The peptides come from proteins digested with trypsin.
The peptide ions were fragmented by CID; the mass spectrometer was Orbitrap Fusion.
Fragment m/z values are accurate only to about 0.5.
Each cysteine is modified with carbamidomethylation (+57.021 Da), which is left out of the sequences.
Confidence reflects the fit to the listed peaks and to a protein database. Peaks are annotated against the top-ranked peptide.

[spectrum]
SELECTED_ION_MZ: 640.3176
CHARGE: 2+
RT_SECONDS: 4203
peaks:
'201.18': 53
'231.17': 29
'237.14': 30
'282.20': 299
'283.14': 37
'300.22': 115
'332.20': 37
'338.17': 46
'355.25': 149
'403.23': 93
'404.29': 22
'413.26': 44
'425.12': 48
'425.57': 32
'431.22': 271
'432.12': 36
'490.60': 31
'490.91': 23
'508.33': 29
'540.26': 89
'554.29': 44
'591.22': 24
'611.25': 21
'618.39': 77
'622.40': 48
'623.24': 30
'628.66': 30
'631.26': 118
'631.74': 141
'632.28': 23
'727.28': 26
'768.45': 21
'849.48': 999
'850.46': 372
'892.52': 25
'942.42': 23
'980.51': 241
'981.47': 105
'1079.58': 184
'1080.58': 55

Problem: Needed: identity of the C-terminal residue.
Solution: R, that is, arginine.

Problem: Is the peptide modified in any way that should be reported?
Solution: No, none.

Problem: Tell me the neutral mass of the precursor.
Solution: From (m/z − 1.00728) × 2 we get 1278.621 Da.

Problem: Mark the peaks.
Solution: 201.18: b2; 282.20: b3-H2O; 300.22: b3; 338.17: y2; 403.23: a4; 413.26: b4-H2O; 431.22: b4; 432.12: b4 iso1; 490.91: y8++; 508.33: y4; 540.26: y9++; 631.26: p-H2O++; 849.48: y7; 850.46: y7 iso1; 942.42: b9; 980.51: y8; 981.47: y8 iso1; 1079.58: y9; 1080.58: y9 iso1

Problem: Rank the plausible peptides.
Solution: VTVMPDEGIYR
Conf.: very strong, 99%

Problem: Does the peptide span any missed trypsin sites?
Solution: No missed cleavages.

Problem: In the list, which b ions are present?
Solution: b2, b3, b4 and b9.